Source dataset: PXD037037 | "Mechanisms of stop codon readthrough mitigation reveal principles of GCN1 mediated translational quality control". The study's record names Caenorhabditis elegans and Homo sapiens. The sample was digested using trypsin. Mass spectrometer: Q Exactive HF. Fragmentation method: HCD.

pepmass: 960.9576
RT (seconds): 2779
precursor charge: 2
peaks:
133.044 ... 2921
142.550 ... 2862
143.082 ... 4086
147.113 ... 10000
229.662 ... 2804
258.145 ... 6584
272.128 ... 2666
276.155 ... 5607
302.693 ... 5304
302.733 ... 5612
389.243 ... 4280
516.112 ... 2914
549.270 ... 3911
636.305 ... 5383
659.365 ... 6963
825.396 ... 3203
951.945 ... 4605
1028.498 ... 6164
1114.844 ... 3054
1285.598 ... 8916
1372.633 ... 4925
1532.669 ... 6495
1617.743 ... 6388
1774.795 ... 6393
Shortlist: {"AAETQLREEQESC(cam)LEK": "99%"}
PTMs: carbamidomethylation on C13; Precursor mass error: +5.8 ppm; Explained intensity: 71%; Protein's organism: Caenorhabditis elegans
Fragment ions: imm C(cam) 133.044 | b2 143.082 | y1 147.113 | y2-18 258.145 | b3 272.128 | y2 276.155 | y3 389.243 | y4 549.270 | y5 636.305 | y13(2+) 825.396 | p-18(2+) 951.945 | b9 1028.498 | b11 1285.598 | b12 1372.633 | b13 1532.669 | b15 1774.795